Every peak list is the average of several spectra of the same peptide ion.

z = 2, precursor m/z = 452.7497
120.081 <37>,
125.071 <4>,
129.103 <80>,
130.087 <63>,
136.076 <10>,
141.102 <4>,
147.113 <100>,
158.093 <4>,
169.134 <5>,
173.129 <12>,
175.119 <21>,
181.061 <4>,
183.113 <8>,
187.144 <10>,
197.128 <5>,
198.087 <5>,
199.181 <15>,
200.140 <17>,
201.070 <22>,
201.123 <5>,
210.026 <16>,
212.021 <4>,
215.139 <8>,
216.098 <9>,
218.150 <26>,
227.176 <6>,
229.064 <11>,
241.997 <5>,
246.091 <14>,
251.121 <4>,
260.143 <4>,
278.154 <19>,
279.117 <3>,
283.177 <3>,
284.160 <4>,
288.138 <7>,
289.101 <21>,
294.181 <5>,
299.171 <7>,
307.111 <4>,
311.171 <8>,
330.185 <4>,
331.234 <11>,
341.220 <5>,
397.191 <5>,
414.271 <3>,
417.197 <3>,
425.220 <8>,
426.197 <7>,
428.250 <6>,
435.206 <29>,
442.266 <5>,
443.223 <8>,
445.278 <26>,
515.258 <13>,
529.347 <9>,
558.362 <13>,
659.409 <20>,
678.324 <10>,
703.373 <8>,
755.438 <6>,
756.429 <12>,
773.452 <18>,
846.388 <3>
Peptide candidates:
1. MNTINIAK, 0.99
Modifications: none
Theoretical neutral mass: 903.4848 Da
Cleavages seen: 7 of 7
Residues the ladder does not order: none
Ions assigned: {"y1": 147.113, "y2": 218.150, "y3": 331.234, "y4": 445.278, "y5": 558.362, "y6": 659.409, "y7": 773.452, "b2": 246.091, "y1-18": 129.103, "y1-17": 130.087, "y2-18": 200.140, "y2-17": 201.123, "y4-17": 428.250, "y7-18": 755.438, "y7-17": 756.429, "b2-17": 229.064, "int(NIA)": 299.171, "int(INI)": 341.220, "int(TINI)": 442.266, "int(NTIN)": 443.223}

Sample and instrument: The sample under study is from Escherichia coli. Fragmentation = HCD.